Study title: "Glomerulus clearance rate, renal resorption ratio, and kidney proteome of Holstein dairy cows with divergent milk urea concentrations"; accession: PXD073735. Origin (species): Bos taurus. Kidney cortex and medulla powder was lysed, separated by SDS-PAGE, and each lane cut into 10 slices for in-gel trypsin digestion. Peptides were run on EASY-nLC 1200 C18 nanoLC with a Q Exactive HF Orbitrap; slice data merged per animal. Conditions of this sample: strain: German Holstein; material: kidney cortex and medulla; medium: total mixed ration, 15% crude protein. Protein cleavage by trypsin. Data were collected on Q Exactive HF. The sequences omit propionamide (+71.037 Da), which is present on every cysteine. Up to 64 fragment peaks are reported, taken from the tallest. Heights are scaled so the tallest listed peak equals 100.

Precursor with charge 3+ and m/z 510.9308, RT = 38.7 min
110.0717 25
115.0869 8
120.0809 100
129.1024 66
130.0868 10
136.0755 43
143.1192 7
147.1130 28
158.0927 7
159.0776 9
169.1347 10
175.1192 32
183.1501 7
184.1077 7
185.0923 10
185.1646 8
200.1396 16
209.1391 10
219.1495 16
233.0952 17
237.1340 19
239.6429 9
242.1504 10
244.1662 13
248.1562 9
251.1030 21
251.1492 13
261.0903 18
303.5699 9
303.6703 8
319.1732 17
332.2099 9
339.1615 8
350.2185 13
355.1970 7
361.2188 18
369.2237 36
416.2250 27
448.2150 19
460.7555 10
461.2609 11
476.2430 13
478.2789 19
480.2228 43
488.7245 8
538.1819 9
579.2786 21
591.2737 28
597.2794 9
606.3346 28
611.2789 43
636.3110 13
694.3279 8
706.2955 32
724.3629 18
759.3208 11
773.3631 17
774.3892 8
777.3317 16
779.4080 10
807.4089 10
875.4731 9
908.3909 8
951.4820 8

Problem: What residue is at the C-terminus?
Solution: Arginine (R)

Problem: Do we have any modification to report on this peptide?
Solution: None to report.

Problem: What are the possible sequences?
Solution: VHCVSPLLYESGR
How sure: 99%

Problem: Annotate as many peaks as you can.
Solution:
immonium H: 110.0717
immonium Y: 136.0755
y1-NH3: 158.0927
y1: 175.1192
a2: 209.1391
b2: 237.1340
y3: 319.1732
y4: 448.2150
b8^2: 460.7555
b8^2+i: 461.2609
b5: 597.2794
y5: 611.2789
b6: 694.3279
y6: 724.3629
b7: 807.4089

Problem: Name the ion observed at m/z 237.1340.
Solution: The peak at m/z 237.1340 comes from b2, that is, the first 2 residues (VH), charge 1+.

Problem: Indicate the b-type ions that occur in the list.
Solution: b2, b5, b6, b7 and b8.